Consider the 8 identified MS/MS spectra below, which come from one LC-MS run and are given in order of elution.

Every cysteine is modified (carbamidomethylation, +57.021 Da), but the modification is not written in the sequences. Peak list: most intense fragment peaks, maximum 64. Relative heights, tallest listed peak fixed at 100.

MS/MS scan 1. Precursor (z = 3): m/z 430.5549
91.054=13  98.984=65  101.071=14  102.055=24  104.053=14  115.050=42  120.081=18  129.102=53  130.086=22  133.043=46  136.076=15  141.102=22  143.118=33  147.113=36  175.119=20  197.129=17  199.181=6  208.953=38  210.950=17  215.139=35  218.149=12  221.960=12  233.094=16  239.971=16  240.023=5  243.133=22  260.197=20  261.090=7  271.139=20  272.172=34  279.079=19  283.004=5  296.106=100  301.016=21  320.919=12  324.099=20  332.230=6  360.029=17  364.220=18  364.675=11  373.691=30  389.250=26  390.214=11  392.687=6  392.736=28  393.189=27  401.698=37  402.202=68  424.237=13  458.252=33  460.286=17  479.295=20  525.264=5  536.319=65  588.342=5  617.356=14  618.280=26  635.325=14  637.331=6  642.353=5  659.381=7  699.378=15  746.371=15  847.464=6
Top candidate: LEMEQAQK[GG]AK
Estimated confidence: 0.90
Runners-up: nothing close
Matched intensity: 18% | Bonds covered: 6 of 9 | Protein's organism: Mus musculus | Order not fixed by the main ion series: L1-E2, M3-Q5
Explained peaks: 147.113: y1 | 218.149: y2 | 460.286: y3 | 588.342: y4 | 659.381: y5 | 243.133: b2 | 129.102: y1-H2O | 130.086: y1-NH3 | 642.353: y5-NH3 | 215.139: a2 | 101.071: Imm-Q | 102.055: Imm-E | 104.053: Imm-M

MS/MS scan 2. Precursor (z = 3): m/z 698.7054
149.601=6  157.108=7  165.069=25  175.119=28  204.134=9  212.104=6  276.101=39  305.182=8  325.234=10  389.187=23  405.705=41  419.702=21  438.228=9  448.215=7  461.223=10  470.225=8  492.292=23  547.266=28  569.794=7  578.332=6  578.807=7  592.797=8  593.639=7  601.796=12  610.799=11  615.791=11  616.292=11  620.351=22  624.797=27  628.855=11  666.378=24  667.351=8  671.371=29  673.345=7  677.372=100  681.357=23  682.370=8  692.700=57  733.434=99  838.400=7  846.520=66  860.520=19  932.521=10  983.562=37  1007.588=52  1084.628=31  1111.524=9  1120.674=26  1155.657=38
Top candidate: RPVM[Oxidation]SNHTATHILNFALR
Estimated confidence: 0.90
Runners-up: nothing close
Matched intensity: 61% | Bonds covered: 8 of 17 | Protein's organism: Mus musculus | Order not fixed by the main ion series: R1-H7, N14-L17
Explained peaks: 175.119: y1 | 620.351: y5 | 733.434: y6 | 846.520: y7 | 983.562: y8 | 492.292: y8 2+ | 1084.628: y9 | 1155.657: y10 | 578.332: y10 2+ | 628.855: y11 2+ | 838.400: b7 | 419.702: b7 2+ | 470.225: b8 2+ | 1111.524: b10 | 624.797: b11 2+ | 157.108: y1-H2O | 461.223: b8-H2O 2+ | 547.266: b10-H2O 2+ | 615.791: b11-H2O 2+ | 616.292: b11-NH3 2+ | 325.234: a3 | 677.372: prec-CH4SO 3+ | 692.700: prec-H2O 3+

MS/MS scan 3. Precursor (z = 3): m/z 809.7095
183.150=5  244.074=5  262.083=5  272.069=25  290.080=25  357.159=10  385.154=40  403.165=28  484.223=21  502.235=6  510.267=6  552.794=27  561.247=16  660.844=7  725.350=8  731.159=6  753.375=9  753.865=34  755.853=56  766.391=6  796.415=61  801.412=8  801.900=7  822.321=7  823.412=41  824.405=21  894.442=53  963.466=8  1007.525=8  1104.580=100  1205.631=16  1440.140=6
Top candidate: ECLVCTGCK[GG]TPLAGQQFTSR
Estimated confidence: 0.99
Runners-up: nothing close
Matched intensity: 66% | Bonds covered: 10 of 19 | Protein's organism: Mus musculus | Order not fixed by the main ion series: E1-C2, C5-K9, F17-R20
Explained peaks: 510.267: y4 | 766.391: y6 | 823.412: y7 | 894.442: y8 | 1007.525: y9 | 1104.580: y10 | 552.794: y10 2+ | 1205.631: y11 | 963.466: y16 2+ | 290.080: b2 | 403.165: b3 | 502.235: b4 | 824.405: y14-NH3 2+ | 272.069: b2-H2O | 385.154: b3-H2O | 484.223: b4-H2O | 262.083: a2 | 561.247: int. TGCK[GG]

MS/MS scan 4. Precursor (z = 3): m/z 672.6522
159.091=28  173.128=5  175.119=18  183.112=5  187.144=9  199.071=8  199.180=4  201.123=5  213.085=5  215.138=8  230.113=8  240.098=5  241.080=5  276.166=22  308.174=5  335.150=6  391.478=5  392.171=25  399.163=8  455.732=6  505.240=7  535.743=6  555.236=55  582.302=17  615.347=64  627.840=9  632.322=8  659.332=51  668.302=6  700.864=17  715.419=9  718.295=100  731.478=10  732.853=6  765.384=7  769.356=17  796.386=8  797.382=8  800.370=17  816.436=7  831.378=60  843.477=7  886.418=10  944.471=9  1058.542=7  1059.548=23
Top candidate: EQGK[GG]EVGETLLYYGCR
Estimated confidence: 0.90
Runners-up: nothing close
Matched intensity: 43% | Bonds covered: 7 of 15 | Protein's organism: Mus musculus | Order not fixed by the main ion series: E1-T9
Explained peaks: 175.119: y1 | 335.150: y2 | 392.171: y3 | 555.236: y4 | 718.295: y5 | 831.378: y6 | 944.471: y7 | 240.098: b2-H2O | 241.080: b2-NH3 | 668.302: b5-H2O | 230.113: a2 | 187.144: int. TL-CO | 215.138: int. TL

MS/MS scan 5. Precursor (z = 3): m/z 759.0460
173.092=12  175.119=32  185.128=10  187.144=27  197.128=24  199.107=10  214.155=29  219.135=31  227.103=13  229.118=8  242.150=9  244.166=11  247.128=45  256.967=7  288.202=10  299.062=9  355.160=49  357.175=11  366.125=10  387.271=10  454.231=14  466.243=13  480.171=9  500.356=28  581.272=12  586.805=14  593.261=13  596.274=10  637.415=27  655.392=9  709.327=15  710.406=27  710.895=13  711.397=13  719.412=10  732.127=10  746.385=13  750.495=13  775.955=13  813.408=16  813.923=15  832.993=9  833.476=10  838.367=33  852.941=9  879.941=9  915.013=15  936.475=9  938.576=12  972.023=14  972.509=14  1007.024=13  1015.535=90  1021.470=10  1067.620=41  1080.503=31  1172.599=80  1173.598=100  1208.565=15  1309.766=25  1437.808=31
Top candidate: QLLDQVEQIQK[GG]EQDYQR
Estimated confidence: 0.99
Runners-up: nothing close
Matched intensity: 17% | Bonds covered: 8 of 16 | Protein's organism: Mus musculus | Order not fixed by the main ion series: Q1-L2, L3-I9, Y15-Q16
Explained peaks: 175.119: y1 | 466.243: y3 | 581.272: y4 | 709.327: y5 | 838.367: y6 | 1080.503: y7 | 1208.565: y8 | 242.150: b2 | 596.274: y8-NH3 2+ | 936.475: b8-H2O | 214.155: a2

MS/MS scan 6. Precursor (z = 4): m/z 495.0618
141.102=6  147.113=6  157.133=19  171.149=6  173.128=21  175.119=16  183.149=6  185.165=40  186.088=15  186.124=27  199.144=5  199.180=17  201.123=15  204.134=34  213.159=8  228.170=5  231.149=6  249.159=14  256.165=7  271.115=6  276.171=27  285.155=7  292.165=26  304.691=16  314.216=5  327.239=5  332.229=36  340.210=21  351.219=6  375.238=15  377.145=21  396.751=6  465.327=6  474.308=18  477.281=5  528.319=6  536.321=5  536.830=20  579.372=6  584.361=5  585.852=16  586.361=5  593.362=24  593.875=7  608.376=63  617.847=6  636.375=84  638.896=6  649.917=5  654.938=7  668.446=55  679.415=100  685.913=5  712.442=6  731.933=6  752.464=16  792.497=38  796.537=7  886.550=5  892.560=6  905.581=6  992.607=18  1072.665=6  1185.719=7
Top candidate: FKVVKVANVSLLALYKGK
Estimated confidence: 0.99
Runners-up: nothing close
Matched intensity: 58% | Bonds covered: 12 of 17 | Protein's organism: Mus musculus | Order not fixed by the main ion series: F1-K2, K5-N8, L14-Y15
Explained peaks: 147.113: y1 | 204.134: y2 | 332.229: y3 | 608.376: y5 | 304.691: y5 2+ | 679.415: y6 | 340.210: y6 2+ | 792.497: y7 | 396.751: y7 2+ | 905.581: y8 | 992.607: y9 | 752.464: y14 2+ | 276.171: b2 | 375.238: b3 | 474.308: b4 | 886.550: b8 | 536.830: b10 2+ | 649.917: b12 2+ | 186.124: y2-H2O | 314.216: y3-H2O | 477.281: y4-H2O | 528.319: b10-NH3 2+ | 584.361: b11-H2O 2+ | 171.149: int. VV-CO | 173.128: int. SL-CO | 186.088: int. AN | 199.144: int. VV | 201.123: int. SL | 228.170: int. KV | 285.155: int. VAN | 292.165: int. YK | 327.239: int. KVV

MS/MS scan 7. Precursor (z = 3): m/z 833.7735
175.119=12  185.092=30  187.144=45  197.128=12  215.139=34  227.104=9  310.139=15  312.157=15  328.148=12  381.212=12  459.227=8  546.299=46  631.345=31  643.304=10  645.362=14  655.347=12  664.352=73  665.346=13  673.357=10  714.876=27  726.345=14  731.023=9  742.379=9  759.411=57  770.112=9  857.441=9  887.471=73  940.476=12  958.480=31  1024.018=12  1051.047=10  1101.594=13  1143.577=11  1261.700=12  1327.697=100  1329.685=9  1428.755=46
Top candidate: LTPSPVDFTITPETLQNVK[GG]ER
Estimated confidence: 0.99
Runners-up: nothing close
Matched intensity: 86% | Bonds covered: 12 of 20 | Protein's organism: Mus musculus | Order not fixed by the main ion series: L1-T2, P3-S4, P5-F8, P12-E13, T14-L15, K19-E20
Explained peaks: 175.119: y1 | 546.299: y3 | 645.362: y4 | 759.411: y5 | 887.471: y6 | 1101.594: y8 | 1327.697: y10 | 664.352: y10 2+ | 1428.755: y11 | 714.876: y11 2+ | 1051.047: y17 2+ | 215.139: b2 | 857.441: b8 | 958.480: b9 | 742.379: y5-NH3 | 655.347: y10-H2O 2+ | 197.128: b2-H2O | 381.212: b4-H2O | 940.476: b9-H2O | 187.144: a2 | 185.092: int. PS | 227.104: int. PE | 310.139: int. TPE-H2O | 312.157: int. PVD | 328.148: int. TPE | 459.227: int. PVDF | 643.304: int. PSPVDF | 673.357: int. PVDFTI

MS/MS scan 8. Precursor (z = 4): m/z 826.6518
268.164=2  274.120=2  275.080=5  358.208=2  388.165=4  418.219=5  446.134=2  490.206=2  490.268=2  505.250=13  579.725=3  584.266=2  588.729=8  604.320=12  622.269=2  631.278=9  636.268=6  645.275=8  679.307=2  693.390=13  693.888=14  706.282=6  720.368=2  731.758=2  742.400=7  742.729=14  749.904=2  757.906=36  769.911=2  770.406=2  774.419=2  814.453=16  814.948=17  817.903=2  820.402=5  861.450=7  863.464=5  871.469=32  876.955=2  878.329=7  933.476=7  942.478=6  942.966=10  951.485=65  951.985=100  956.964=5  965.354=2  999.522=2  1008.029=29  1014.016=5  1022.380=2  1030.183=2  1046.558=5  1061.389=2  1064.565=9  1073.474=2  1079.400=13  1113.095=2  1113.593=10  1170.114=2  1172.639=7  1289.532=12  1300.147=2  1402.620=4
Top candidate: TDSCK[GG]GDSGGPLICNIEGRPTLSGIVSWGR
Estimated confidence: 0.99
Runners-up: nothing close
Matched intensity: 87% | Bonds covered: 18 of 29 | Protein's organism: Mus musculus | Order not fixed by the main ion series: T1-K5, G6-D7, G18-R19, P20-L22, G24-I25, W28-R30
Explained peaks: 418.219: y3 | 505.250: y4 | 604.320: y5 | 774.419: y7 | 861.450: y8 | 1172.639: y11 | 693.390: y13 2+ | 757.906: y14 2+ | 814.453: y15 2+ | 871.469: y16 2+ | 951.485: y17 2+ | 1008.029: y18 2+ | 1064.565: y19 2+ | 1113.095: y20 2+ | 742.400: y20 3+ | 1170.114: y22 2+ | 706.282: b5 | 878.329: b7 | 965.354: b8 | 1022.380: b9 | 1079.400: b10 | 588.729: b11 2+ | 1289.532: b12 | 645.275: b12 2+ | 1402.620: b13 | 942.478: y17-H2O 2+ | 942.966: y17-NH3 2+ | 999.522: y18-NH3 2+ | 446.134: b4-H2O | 1061.389: b10-H2O | 579.725: b11-H2O 2+ | 636.268: b12-H2O 2+ | 268.164: int. GPL | 274.120: int. IC | 275.080: int. CN | 388.165: int. ICN | 490.206: int. SCK[GG] | 693.888: y13 2+ 13C | 742.729: y20 3+ 13C | 814.948: y15 2+ 13C | 951.985: y17 2+ 13C

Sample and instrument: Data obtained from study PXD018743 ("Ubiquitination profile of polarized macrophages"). organism=Mus musculus. Experimental condition: material: macrophages; treatment: vehicle (PBS); extract: K-ε-GG ubiquitin remnant peptide enrichment. enzyme=trypsin. Note that the data were acquired on Q Exactive with HCD fragmentation.